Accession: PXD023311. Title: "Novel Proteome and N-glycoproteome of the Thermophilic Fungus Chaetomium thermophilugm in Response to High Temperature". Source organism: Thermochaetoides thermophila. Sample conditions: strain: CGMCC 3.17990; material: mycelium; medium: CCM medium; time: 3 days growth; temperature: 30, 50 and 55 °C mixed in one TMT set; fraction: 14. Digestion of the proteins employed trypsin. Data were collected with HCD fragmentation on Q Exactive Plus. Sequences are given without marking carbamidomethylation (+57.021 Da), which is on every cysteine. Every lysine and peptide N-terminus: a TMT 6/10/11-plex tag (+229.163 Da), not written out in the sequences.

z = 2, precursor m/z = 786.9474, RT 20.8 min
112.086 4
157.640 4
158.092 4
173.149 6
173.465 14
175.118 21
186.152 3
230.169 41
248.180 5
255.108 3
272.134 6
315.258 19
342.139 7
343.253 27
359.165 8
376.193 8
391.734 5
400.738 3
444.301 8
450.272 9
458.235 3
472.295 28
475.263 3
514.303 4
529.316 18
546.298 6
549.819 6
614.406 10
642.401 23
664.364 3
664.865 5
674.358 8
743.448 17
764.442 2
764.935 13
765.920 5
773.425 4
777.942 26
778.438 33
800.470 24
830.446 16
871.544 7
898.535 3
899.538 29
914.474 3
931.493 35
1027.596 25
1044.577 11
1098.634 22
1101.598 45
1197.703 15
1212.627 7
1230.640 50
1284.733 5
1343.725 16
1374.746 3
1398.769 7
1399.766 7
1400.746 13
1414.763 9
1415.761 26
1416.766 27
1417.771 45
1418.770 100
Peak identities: 175.118 (y1+ +R); 376.193 (y3+ +SN); 475.263 (y4+ +V); 546.298 (y5+ +A); 674.358 (y6+ +Q); 773.425 (y7+ +V); 830.446 (y8+ +G); 931.493 (y9+ +T); 1044.577 (y10+ +I); 1101.598 (y11+ +G); 1230.640 (y12+ +E); 343.253 (b1+ +L); 472.295 (b2+ +E); 529.316 (b3+ +G); 642.401 (b4+ +I); 743.448 (b5+ +T); 800.470 (b6+ +G); 899.538 (b7+ +V); 1027.596 (b8+ +Q); 1098.634 (b9+ +A); 1197.703 (b10+ +V); 1284.733 (b11+ +S); 1398.769 (b12+ +N); 158.092 (y1-NH3+); 272.134 (y2-NH3+); 359.165 (y3-NH3+); 458.235 (y4-NH3+); 914.474 (y9-NH3+); 1212.627 (y12-H2O+); 315.258 (a1+); 444.301 (a2+); 614.406 (a4+); 871.544 (a7+); 777.942 (prec-H2O++); 778.438 (prec-NH3++); 112.086 (imm. R-NH3); 230.169 (tag ion); 1399.766 (b12+ M+1)
Sequences that fit:
1. LEGITGVQAVSNR, very high
Elemental formula: C64[13C]4H118N19[15N]O22; Monoisotopic mass: 1571.8834 Da; Share of listed intensity explained: 65%; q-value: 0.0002; Taxon: Chaetomium thermophilum; Order not fixed by the main ion series: none